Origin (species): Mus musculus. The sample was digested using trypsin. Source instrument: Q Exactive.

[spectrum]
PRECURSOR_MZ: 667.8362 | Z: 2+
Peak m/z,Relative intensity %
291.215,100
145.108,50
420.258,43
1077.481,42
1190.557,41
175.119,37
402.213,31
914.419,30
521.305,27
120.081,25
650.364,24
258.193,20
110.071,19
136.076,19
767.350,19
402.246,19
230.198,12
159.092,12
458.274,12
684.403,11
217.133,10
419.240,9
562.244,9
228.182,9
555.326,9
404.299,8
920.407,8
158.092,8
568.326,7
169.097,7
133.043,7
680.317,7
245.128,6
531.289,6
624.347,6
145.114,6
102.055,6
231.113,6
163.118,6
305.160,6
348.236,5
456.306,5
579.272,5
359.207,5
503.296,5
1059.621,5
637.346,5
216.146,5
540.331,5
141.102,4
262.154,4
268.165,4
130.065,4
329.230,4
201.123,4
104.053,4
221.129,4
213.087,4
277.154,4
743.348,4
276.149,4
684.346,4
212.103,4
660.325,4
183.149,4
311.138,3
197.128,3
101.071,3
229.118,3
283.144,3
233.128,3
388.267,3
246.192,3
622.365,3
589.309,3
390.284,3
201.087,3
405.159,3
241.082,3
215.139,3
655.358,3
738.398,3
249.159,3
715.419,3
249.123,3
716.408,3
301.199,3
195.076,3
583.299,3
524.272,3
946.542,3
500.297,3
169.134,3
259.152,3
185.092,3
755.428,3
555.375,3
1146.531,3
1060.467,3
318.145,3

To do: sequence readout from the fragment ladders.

The precursor at m/z 667.8362 with charge 2+ has a neutral mass of 1333.658 Da.

The y series goes from the C-terminus, and its starting value is water plus a proton (19.018):
y1 175.119: +156.101 = R
y3 419.240: +244.121 = a gap that may be F + P, or L/I + M (this step gives no order)
y4 579.272: +160.032 = C(+57.02)
y5 680.317: +101.045 = T
y6 767.350: +87.033 = S
y7 914.419: +147.069 = F
y8 1077.481: +163.062 = Y
The gap from the last y ion to the whole peptide (MH+) is 257.18, which corresponds to L/I with the terminal +144.10

Reading the b ions from the N-terminus, with a proton (1.007) as the start:
b1 258.193: +257.186 = L/I with the terminal +144.10
b3 568.326: +310.133 = a gap that may be F + Y (this step gives no order)
b4 655.358: +87.032 = S

That gives [iTRAQ4plex]-LYFSTC[Carbamidomethyl]<244.121>R; these steps do not settle the rest. Leu and Ile weigh the same, so both are written L.

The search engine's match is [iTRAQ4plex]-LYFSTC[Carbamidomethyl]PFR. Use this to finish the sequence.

PF weighs 244.121, for the gap of 244.121.
Total: 1333.661 Da calculated, 1333.658 Da from the precursor.

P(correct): 0.99
Explained peaks: 120.081 (imm F), 133.043 (imm C(cam)), 136.076 (imm Y), 145.108 (intact tag), 158.092 (y1-NH3), 175.119 (y1), 230.198 (a1), 258.193 (b1), 305.160 (y2-NH3), 402.213 (y3-NH3), 405.159 (internal C[Carbamidomethyl]PF), 419.240 (y3), 540.331 (a3), 562.244 (y4-NH3), 568.326 (b3), 579.272 (y4), 637.346 (b4-H2O), 655.358 (b4), 680.317 (y5), 738.398 (b5-H2O), 767.350 (y6), 914.419 (y7), 1077.481 (y8)